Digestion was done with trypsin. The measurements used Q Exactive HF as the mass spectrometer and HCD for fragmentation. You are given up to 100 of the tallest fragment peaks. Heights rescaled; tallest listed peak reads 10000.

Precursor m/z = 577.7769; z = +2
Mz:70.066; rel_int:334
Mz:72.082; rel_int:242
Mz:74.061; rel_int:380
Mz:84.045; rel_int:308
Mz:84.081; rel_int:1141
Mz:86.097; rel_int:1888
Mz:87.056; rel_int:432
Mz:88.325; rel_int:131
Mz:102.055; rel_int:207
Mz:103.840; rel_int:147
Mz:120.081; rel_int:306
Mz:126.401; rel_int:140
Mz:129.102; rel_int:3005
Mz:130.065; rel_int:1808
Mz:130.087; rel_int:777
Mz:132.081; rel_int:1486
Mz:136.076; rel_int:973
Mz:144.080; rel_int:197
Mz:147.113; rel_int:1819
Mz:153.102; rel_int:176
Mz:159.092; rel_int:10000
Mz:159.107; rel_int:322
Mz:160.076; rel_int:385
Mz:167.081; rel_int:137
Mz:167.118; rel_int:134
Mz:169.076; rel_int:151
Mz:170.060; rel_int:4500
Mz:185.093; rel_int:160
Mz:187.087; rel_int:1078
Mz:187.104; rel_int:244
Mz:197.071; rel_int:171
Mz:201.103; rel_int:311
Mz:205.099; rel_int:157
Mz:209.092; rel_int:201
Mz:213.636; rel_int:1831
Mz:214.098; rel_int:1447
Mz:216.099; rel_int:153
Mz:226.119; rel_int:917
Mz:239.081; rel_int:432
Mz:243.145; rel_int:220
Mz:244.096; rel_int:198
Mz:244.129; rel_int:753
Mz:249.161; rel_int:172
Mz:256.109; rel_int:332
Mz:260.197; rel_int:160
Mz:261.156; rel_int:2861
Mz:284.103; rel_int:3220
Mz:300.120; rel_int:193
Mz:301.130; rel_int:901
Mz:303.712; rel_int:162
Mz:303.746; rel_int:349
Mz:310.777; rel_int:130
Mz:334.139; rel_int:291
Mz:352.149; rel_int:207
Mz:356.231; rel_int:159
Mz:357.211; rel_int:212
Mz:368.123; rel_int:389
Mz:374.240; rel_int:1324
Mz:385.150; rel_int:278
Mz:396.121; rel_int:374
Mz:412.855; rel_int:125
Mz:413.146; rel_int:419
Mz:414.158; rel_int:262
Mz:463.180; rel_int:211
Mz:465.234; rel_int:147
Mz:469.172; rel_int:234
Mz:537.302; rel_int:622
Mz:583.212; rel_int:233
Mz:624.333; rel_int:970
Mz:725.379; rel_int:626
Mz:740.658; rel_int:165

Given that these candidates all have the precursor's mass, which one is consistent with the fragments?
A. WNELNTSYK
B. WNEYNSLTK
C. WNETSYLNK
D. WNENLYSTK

WNETSYLNK, candidate C.

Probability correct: 99%
What each peak is: immonium T = 74.06 | immonium E-H2O = 84.05 | immonium K-NH3 = 84.08 | immonium L/I = 86.10 | immonium N = 87.06 | immonium E = 102.06 | y1-H2O = 129.10 | y1-NH3 = 130.09 | immonium Y = 136.08 | y1 = 147.11 | immonium W = 159.09 | y2-H2O = 243.15 | y2-NH3 = 244.13 | y2 = 261.16 | b2-NH3 = 284.10 | b2 = 301.13 | int. TSY-H2O = 334.14 | int. TSY = 352.15 | y3-H2O = 356.23 | y3-NH3 = 357.21 | y3 = 374.24 | b3-NH3 = 413.15 | int. TSYL = 465.23 | y4 = 537.30 | y5 = 624.33 | y6 = 725.38